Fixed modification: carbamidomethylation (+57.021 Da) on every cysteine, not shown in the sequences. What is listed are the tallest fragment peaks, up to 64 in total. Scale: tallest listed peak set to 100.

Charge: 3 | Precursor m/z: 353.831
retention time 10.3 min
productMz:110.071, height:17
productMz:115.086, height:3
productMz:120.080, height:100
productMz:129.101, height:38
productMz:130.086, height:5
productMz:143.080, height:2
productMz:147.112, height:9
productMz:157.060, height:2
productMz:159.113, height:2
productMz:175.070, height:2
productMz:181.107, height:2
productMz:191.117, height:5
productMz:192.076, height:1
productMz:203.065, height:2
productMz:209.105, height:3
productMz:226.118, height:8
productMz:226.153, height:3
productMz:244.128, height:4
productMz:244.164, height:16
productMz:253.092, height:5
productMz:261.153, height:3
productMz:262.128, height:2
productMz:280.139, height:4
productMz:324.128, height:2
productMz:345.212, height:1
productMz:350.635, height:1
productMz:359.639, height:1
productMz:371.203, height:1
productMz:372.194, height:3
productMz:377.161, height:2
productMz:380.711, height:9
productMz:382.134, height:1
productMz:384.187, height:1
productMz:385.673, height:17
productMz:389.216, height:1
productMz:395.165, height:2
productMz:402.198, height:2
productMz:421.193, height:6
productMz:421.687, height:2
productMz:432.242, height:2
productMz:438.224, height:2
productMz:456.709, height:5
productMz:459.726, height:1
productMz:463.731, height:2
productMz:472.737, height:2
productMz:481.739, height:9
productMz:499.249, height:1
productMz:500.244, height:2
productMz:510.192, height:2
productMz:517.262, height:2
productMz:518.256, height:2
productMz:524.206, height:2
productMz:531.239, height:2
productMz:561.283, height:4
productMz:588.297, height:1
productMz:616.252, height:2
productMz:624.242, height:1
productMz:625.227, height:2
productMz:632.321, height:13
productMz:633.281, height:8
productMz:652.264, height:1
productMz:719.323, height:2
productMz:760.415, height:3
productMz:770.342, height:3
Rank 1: FAAHDEQNK
Conf.: 99%
Other possibilities: nothing close
Mods: none
Molecular formula: C45H66N14O16
Backbone bonds with an ion: 8 of 8
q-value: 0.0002
Order not shown by the fragments: none
Peaks accounted for: 110.071 = immonium H | 115.086 = internal AA-CO | 120.080 = immonium F | 129.101 = y1-H2O | 130.086 = y1-NH3 | 143.080 = internal AA | 147.112 = y1 | 191.117 = a2 | 244.128 = y2-NH3 | 253.092 = internal HD | 261.153 = y2 | 280.139 = internal AAH | 324.128 = internal AHD | 371.203 = y3-H2O | 377.161 = y6-NH3++ | 382.134 = internal HDE | 385.673 = y6++ | 389.216 = y3 | 395.165 = internal AAHD | 421.193 = y7++ | 456.709 = y8++ | 500.244 = y4-H2O | 510.192 = internal HDEQ | 518.256 = y4 | 616.252 = y5-NH3 | 633.281 = y5 | 770.342 = y6

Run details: The protease used was trypsin. Instrument: Orbitrap Exploris 480; fragmentation: HCD.